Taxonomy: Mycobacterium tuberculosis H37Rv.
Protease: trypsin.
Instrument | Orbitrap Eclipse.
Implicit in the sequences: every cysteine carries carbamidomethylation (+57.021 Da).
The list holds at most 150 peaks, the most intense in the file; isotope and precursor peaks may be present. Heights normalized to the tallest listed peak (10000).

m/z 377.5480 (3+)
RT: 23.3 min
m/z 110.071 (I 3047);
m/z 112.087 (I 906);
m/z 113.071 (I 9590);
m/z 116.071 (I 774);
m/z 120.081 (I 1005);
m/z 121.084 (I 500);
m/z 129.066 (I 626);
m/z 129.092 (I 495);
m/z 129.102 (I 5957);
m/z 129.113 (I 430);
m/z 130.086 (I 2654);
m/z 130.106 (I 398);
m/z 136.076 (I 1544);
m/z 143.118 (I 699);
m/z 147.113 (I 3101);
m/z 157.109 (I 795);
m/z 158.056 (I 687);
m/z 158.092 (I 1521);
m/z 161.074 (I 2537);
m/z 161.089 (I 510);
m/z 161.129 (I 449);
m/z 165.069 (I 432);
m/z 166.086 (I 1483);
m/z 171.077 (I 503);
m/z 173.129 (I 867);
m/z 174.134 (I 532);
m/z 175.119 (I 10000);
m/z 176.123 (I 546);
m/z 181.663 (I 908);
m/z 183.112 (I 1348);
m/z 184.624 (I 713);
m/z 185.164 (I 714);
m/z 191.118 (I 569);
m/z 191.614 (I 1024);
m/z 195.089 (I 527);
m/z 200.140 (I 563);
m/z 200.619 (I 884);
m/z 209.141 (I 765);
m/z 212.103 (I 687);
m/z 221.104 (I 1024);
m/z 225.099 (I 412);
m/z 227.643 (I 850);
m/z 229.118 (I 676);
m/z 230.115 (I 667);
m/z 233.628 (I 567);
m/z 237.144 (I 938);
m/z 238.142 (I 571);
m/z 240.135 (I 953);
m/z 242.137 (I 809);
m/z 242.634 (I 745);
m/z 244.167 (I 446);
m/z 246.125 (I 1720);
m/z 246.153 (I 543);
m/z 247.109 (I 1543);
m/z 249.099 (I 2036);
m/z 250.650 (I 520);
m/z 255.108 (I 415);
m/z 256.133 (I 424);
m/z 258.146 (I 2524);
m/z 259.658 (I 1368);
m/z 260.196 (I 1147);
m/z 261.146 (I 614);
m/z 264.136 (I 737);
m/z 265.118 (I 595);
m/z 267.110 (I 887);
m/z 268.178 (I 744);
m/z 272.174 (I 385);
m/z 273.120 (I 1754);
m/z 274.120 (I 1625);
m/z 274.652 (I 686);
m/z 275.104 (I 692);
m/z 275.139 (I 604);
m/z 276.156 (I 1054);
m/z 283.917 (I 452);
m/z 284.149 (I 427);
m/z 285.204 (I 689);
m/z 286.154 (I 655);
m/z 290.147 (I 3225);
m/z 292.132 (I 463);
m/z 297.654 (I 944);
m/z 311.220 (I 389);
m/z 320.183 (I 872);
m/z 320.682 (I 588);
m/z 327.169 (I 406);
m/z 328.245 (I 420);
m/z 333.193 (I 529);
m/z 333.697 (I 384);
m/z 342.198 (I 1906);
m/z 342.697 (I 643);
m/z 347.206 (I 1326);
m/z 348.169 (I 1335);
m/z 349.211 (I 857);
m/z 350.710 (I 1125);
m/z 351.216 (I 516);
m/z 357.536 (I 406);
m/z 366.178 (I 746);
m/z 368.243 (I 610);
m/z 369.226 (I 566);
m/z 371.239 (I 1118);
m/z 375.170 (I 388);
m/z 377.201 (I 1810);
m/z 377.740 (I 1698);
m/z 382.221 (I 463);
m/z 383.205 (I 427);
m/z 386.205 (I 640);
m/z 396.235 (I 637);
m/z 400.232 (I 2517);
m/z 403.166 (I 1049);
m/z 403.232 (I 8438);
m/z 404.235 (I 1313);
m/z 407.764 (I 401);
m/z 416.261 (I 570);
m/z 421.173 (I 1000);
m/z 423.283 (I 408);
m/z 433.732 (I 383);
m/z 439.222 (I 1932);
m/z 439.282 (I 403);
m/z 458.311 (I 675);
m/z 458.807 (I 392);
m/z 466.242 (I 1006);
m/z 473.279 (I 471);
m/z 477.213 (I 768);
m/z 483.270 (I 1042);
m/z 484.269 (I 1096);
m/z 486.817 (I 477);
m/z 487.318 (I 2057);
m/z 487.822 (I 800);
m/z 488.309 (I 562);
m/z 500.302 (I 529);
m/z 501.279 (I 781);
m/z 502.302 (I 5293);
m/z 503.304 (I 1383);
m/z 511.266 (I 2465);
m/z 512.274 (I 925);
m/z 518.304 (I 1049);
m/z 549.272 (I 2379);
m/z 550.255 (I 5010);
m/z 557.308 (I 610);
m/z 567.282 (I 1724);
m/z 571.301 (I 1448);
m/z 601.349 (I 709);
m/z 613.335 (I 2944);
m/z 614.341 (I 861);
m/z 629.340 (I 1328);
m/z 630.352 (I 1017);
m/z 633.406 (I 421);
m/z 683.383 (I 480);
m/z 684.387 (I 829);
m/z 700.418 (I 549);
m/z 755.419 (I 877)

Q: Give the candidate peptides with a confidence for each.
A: {"RKDTQVLDR": 0.99}

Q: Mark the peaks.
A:
* 112.09 = Imm-R-NH3
* 129.11 = a1
* 157.11 = y1-H2O
* 158.09 = y1-NH3
* 175.12 = y1
* 176.12 = y1 iso1
* 191.61 = b3-H2O^2
* 200.62 = b3^2
* 242.14 = b4-H2O^2
* 242.63 = b4-NH3^2
* 268.18 = b2-NH3
* 273.12 = y2-NH3
* 285.20 = b2
* 290.15 = y2
* 382.22 = b3-H2O
* 383.21 = b3-NH3
* 386.21 = y3-NH3
* 400.23 = b3
* 403.23 = y3
* 404.24 = y3 iso1
* 483.27 = b4-H2O
* 501.28 = b4
* 502.30 = y4
* 503.30 = y4 iso1
* 613.34 = y5-NH3
* 614.34 = y5-NH3 iso1
* 629.34 = b5
* 630.35 = y5